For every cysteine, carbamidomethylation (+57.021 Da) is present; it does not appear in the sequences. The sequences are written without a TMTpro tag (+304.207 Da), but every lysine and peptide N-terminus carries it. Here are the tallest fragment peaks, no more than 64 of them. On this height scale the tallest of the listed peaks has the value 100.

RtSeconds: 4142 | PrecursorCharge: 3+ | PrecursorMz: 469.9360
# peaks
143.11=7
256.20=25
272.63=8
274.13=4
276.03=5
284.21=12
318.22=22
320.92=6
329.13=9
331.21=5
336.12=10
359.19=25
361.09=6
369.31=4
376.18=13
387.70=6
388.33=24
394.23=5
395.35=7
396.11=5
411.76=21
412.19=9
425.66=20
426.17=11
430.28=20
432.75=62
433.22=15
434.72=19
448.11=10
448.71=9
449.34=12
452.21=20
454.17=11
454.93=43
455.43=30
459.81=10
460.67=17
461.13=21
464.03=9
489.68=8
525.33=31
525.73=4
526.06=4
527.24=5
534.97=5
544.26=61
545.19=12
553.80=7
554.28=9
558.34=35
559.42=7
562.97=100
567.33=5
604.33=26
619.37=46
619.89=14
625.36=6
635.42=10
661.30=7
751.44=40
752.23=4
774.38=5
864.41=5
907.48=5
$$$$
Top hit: VAEFINAPSR
Confidence: 99%
Competing matches: n/a
Theoretical neutral mass: 1406.7843 Da | Error: +1.4 ppm | Cleavages seen: 5 of 9 | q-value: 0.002
Peak annotations: {"272.63": "y5²⁺", "329.13": "y6²⁺", "359.19": "y3", "376.18": "a1 or b4²⁺", "412.19": "y4-H2O", "430.28": "y4", "432.75": "b5²⁺", "464.03": "precursor-H2O³⁺", "489.68": "b6²⁺", "525.33": "b7²⁺", "527.24": "y5-NH3", "544.26": "y5", "545.19": "y5+i", "604.33": "b3", "751.44": "b4", "864.41": "b5"}

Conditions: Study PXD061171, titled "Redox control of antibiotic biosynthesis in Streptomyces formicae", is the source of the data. This sample is of Streptomyces formicae origin. Sample conditions: material: whole-cell biomass; medium: SFM agar; time: 5 days growth. Enzymatic digestion was performed using trypsin. Spectra were recorded on Orbitrap Eclipse using CID fragmentation. Low-resolution MS/MS; allow 0.5 m/z on fragment masses.